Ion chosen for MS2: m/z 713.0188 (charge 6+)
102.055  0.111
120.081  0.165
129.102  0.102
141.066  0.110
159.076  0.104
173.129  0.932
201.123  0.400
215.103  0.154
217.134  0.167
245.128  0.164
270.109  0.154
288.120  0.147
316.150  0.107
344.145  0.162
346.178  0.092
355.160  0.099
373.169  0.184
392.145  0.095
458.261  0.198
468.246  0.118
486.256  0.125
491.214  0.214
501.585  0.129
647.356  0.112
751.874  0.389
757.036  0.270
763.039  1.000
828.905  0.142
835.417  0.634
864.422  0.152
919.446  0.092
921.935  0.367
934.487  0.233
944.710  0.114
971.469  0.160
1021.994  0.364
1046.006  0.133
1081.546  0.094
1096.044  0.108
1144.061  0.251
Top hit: GTELVTSLTSVLHDDKEFPNPEVFDPGHFLDENGNFKK, probability 60%
Neutral mass: 4272.069 Da
Peak assignments:
y13++: 751.874
immonium F: 120.081
b3-H2O: 270.109
b3: 288.120
y13+++: 501.585
immonium E: 102.055
b2-H2O: 141.066
b2: 159.076
y1-H2O: 129.102

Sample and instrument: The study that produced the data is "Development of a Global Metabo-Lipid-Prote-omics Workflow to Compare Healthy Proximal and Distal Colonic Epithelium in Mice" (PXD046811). The sample material stems from Mus musculus. The sample: genotype: wild type; health: healthy. Protease: trypsin. How were the spectra acquired? On Q Exactive HF-X, using HCD.